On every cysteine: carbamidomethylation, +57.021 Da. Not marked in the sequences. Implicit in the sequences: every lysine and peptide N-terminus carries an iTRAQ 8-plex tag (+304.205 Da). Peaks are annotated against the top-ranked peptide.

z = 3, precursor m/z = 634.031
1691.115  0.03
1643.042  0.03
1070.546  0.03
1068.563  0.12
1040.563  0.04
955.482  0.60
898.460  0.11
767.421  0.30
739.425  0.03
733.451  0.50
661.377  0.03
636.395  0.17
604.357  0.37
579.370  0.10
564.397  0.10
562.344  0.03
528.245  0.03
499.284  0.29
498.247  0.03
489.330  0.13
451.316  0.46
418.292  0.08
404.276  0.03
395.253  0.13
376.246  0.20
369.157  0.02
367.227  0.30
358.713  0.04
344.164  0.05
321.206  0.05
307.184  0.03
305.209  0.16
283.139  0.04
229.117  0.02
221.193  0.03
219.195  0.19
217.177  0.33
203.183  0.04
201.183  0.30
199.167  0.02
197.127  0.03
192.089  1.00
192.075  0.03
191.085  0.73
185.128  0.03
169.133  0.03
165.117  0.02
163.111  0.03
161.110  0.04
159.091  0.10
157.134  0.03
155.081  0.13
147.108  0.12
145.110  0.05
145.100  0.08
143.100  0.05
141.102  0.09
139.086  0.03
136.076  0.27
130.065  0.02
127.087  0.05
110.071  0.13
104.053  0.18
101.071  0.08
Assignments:
955.482  b6
733.451  y4
451.316  y1
604.357  b3
367.227  y4(2+)
767.421  b4
136.076  immonium Y
376.246  b1
104.053  immonium M
636.395  y3
305.209  intact tag
489.330  b2
155.081  internal-PG
1068.563  b7
898.460  b5
579.370  y2
101.071  immonium Q
127.087  internal-PG-28
283.139  internal-PGQ
1040.563  a7
358.713  y4-17(2+)
739.425  a4
562.344  y2-17
169.133  internal-VP-28
197.127  internal-VP
229.117  internal-LD
Peptide: ALDYMGLVPGQK (0.99)
Calculated monoisotopic mass: 1899.0749 Da | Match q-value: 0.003 | Protein: 3-isopropylmalate dehydratase (PCOR1329_LOCUS74513, A0ABN9X8V7)

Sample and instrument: Organism of origin: Prorocentrum donghaiense. The sample: material: cells; medium: K medium in filtered seawater (30 psu); itraq mix: 19, 22, 25 and 28 °C, two biological replicates each. Digestion of the proteins employed trypsin. Instrument used: Q Exactive. Fragmentation used: HCD.